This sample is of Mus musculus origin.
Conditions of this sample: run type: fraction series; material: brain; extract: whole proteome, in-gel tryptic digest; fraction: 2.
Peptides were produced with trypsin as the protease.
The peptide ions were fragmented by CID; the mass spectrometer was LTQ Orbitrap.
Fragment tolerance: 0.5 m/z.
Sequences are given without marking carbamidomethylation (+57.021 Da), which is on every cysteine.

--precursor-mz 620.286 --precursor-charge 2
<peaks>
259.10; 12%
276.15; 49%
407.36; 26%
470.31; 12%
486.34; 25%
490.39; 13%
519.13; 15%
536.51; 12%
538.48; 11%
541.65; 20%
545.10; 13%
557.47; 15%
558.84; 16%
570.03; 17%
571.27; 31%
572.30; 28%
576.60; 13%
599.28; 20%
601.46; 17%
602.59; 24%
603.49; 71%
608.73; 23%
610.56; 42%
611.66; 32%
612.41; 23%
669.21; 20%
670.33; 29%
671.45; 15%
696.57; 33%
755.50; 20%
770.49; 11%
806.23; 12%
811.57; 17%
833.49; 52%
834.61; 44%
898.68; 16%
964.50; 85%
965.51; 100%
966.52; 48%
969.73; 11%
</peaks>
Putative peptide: FQMYVTYCK [90%]
Modifications: only the fixed ones
Calculated mass: 1238.5464 Da
Share of listed intensity explained: 31%
Cleavages seen: 5 of 8
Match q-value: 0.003
Precursor neutral mass: 1238.557 Da
Order not fixed by the main ion series: F1-Q2, Y7-K9
Identified fragments: 470.31 [y3], 571.27 [y4], 670.33 [y5], 833.49 [y6], 964.50 [y7], 276.15 [b2], 407.36 [b3], 669.21 [b5], 770.49 [b6], 259.10 [b2-NH3], 671.45 [y5 isotope]